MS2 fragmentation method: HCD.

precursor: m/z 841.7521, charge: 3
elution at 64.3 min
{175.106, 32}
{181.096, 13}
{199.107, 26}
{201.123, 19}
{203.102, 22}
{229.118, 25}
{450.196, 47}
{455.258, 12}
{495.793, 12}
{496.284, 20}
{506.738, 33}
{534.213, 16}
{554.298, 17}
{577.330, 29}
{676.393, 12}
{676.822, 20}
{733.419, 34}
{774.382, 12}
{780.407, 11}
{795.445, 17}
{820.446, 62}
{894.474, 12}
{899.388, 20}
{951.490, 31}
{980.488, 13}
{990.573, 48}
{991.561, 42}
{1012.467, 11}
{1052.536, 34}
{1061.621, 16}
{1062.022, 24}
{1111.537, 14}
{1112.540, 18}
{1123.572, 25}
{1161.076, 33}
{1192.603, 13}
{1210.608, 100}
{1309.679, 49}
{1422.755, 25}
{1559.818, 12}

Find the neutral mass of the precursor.
Neutral mass: 2522.234 Da; formula: (m/z − 1.00728) × 3.

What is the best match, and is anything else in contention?
TTPTYGDLN[+0.9840]HLVSATMSGVTTSLR (near certain)

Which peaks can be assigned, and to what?
* 175.11 = a(2)
* 181.10 = internal TP-H2O
* 199.11 = internal TP
* 201.12 = internal VT
* 203.10 = b(2)
* 229.12 = internal DL
* 577.33 = y(5)
* 676.39 = y(6)
* 733.42 = y(7)
* 774.38 = y(22)^3+
* 780.41 = y(15)^2+
* 820.45 = y(8)
* 894.47 = y(17)^2+
* 951.49 = y(9)
* 980.49 = y(19)^2+
* 1052.54 = y(10)
* 1062.02 = y(20)^2+
* 1112.54 = y(21)^2+
* 1123.57 = y(11)
* 1161.08 = y(22)^2+
* 1192.60 = y(12)-H2O
* 1210.61 = y(12)
* 1309.68 = y(13)
* 1422.76 = y(14)
* 1559.82 = y(15)